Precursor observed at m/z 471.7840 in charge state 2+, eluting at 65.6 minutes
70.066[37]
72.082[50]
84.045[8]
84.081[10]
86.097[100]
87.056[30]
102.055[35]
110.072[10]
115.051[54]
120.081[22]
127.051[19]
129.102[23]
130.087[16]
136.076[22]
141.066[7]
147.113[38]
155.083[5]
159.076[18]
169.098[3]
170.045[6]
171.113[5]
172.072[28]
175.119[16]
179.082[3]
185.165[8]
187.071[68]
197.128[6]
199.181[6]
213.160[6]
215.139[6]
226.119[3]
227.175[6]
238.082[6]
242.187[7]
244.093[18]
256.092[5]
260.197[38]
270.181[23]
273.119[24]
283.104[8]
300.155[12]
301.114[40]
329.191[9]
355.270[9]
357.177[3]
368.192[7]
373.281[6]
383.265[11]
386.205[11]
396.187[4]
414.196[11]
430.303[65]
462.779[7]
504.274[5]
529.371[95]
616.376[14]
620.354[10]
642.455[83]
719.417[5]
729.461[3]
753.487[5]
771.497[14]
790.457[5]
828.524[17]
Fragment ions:
* 72.082 = imm. V
* 84.045 = imm. E-H2O
* 84.081 = imm. K-NH3
* 86.097 = imm. L/I
* 87.056 = a2
* 102.055 = imm. E
* 115.051 = b2
* 129.102 = y1-H2O
* 130.087 = y1-NH3
* 147.113 = y1
* 159.076 = int GE-CO
* 171.113 = int GL
* 172.072 = b3
* 185.165 = int IV-CO
* 187.071 = int GE
* 199.181 = int LL-CO
* 213.160 = int IV
* 227.175 = int LL
* 242.187 = y2-H2O
* 244.093 = int GGE
* 260.197 = y2
* 270.181 = int IVG
* 273.119 = a4
* 283.104 = b4-H2O
* 300.155 = int GEI
* 301.114 = b4
* 355.270 = y3-H2O
* 357.177 = int GGEI
* 373.281 = y3
* 383.265 = int IVGL
* 386.205 = a5
* 396.187 = b5-H2O
* 414.196 = b5
* 430.303 = y4
* 462.779 = precursor-H2O++
* 529.371 = y5
* 642.455 = y6
* 753.487 = y7-H2O
* 771.497 = y7
* 828.524 = y8
Potential peptides:
* GGGEIVGLLK: 0.99
Mods: none
Formula: C42H75N11O13
Calculated monoisotopic mass: 941.5546 Da
Error: -1.2 ppm
Share of listed intensity explained: 81%
Cleavages seen: 8 of 9
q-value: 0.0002
Precursor neutral mass: 941.553 Da

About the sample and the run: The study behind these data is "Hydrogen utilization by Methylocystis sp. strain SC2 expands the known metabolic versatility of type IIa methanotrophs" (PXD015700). The sample was sourced from Methylocystis hydrogenophila. Conditions of this sample: strain: SC2; material: cells. The protease here was trypsin. Analysis was carried out on Q Exactive.